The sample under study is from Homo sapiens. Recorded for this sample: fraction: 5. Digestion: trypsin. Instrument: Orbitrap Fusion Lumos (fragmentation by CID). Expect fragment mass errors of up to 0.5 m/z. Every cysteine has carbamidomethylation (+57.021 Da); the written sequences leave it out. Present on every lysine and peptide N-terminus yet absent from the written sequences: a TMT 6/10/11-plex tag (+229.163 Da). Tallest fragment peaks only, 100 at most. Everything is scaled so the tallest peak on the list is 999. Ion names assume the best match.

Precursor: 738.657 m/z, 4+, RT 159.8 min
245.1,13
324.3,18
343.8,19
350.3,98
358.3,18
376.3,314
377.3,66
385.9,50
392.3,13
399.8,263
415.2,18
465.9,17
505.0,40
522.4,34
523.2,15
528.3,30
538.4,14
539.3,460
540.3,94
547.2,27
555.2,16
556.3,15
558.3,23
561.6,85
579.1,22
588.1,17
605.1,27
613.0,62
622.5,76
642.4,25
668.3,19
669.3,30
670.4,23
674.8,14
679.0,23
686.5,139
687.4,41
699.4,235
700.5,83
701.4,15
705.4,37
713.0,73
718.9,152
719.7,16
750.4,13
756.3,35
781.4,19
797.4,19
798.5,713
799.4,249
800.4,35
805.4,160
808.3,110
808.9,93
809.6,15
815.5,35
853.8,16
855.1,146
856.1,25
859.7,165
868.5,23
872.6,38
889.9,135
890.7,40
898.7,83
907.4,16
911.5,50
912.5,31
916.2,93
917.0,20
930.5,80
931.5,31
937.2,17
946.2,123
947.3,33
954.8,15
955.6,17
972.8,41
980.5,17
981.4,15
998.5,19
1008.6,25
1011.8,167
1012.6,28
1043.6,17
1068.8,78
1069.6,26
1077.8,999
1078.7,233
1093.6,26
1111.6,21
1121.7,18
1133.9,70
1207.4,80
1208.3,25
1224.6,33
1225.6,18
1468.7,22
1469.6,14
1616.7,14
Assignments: 376.3 is y1 +K; 539.3 is y2 +Y; 686.5 is y3 +F; 815.5 is y4 +E; 930.5 is y5 +D; 622.5 is y8++ +SLL; 679.0 is y9++ +L; 808.3 is y11++ +EE; 872.6 is y12++ +E; 916.2 is y13++ +S; 1077.8 is y16++ +PIL; 528.3 is b3 +QGL; 642.4 is b4 +N; 699.4 is b5 +G; 350.3 is b5++; 399.8 is b6++ +V; 1008.6 is b8 +PI; 561.6 is b9++ +L; 855.1 is b14++; 898.7 is b15++ +S; 1011.8 is b17++ +LL; 1207.4 is b20++ +DEF; 1468.7 is y10-NH3; 946.2 is b16-H2O++; 798.5 is b6 or b13++; 889.9 is b15-H2O++ or b15-NH3++; 377.3 is y1 iso1; 540.3 is y2 iso1; 687.4 is y3 iso1; 700.5 is b5 iso1; 931.5 is y5 iso1; 1469.6 is y10-NH3 iso1
ID: QGLNGVPILSEEELSLLDEFYK
Confidence: 99%
Not ruled out: none found
Modifications: only the fixed ones
Monoisotopic mass: 2950.5945 Da
Matched intensity: 65%
Cleavages seen: 16 of 21
Protein match: Caprin-1 (CAPRIN1, Q14444)
Location: 170-191
Taxon: Homo sapiens
Order not shown by the fragments: Q1-L3, P7-I8